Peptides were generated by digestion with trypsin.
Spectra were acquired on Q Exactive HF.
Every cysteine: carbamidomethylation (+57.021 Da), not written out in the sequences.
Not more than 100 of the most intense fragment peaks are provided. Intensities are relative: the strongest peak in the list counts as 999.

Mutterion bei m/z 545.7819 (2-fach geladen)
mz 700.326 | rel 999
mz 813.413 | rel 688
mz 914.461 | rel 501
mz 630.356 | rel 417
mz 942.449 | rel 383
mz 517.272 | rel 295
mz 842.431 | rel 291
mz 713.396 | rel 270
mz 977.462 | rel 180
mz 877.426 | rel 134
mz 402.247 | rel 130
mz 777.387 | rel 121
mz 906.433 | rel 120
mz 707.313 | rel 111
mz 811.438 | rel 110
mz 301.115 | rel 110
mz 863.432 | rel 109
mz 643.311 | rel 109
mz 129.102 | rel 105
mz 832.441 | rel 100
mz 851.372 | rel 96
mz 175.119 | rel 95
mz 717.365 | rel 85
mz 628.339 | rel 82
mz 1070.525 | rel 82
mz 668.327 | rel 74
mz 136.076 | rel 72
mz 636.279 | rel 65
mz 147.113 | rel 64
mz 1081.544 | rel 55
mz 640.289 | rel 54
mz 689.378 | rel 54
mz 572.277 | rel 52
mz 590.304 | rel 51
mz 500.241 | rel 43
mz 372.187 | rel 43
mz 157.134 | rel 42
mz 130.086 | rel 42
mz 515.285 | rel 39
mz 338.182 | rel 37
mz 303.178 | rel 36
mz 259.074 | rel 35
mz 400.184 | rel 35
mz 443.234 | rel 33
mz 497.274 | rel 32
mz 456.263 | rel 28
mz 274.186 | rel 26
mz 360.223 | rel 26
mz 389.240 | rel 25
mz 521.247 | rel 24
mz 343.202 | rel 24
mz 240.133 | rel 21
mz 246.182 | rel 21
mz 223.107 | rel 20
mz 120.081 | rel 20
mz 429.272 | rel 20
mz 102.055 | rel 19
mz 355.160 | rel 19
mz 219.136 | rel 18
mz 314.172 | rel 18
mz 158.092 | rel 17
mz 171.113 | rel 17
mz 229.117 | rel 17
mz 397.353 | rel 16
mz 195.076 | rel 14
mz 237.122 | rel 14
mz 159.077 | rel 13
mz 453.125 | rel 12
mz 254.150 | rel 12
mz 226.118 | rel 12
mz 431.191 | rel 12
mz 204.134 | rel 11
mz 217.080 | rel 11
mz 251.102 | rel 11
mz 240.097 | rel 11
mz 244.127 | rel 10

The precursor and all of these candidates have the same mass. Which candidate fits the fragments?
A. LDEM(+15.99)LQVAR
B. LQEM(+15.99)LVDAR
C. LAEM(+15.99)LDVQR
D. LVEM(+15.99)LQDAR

C, which is LAEM(+15.99)LDVQR.

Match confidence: 99%
Interpreted peaks:
| m/z | ion |
|---|---|
| 630.356 | y5 |
| 517.272 | y4 |
| 842.431 | y7-64 |
| 713.396 | y6-64 |
| 977.462 | y8 |
| 402.247 | y3 |
| 777.387 | y6 |
| 906.433 | y7 |
| 175.119 | y1 |
| 500.241 | y4-17 |
| 157.134 | a2 |
| 303.178 | y2 |
| 102.055 | imm. E |
| 314.172 | b3 |
| 158.092 | y1-17 |